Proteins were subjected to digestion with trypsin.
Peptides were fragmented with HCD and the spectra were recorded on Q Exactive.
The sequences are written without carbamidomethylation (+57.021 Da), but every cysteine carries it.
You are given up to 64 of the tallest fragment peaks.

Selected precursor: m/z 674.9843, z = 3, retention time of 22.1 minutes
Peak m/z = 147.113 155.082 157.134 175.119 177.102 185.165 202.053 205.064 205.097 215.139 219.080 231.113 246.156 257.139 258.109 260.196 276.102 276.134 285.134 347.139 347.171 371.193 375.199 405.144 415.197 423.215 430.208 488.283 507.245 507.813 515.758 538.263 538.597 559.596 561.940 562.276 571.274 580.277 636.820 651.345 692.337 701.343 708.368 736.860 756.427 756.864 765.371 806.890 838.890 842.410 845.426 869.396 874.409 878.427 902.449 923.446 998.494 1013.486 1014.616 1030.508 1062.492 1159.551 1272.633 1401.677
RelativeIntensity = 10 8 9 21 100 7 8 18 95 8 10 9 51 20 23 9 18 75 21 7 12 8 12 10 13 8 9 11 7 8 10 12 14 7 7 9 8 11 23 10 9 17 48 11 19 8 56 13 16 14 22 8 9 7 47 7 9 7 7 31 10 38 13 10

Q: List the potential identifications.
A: GFAAM(ox)GAEIEQGHGYIEAR
Estimated confidence: almost certain

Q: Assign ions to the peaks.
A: y1 at 175.119; a2 at 177.102; internal-M(ox)G at 205.064; b2 at 205.097; internal-AM(ox) at 219.080; y2 at 246.156; internal-EQ at 258.109; internal-AM(ox)G at 276.102; b3 at 276.134; internal-AAM(ox)G at 347.139; b4 at 347.171; internal-IEQ at 371.193; y3 at 375.199; internal-M(ox)GAE at 405.144; y7^2 at 423.215; b5-CH4SO at 430.208; y4 at 488.283; y9-NH3^2 at 507.245; y9^2 at 515.758; y10-H2O^2 at 571.274; y10^2 at 580.277; y11^2 at 636.820; y5 at 651.345; y12-H2O^2 at 692.337; y12^2 at 701.343; y6 at 708.368; y13^2 at 736.860; y14-NH3^2 at 756.864; y14^2 at 765.371; y15-CH4SO^2 at 806.890; y15^2 at 838.890; y16-CH4SO^2 at 842.410; y7 at 845.426; y16^2 at 874.409; y8 at 902.449; y9-NH3 at 1013.486; y9 at 1030.508; y10 at 1159.551; y11 at 1272.633; y12 at 1401.677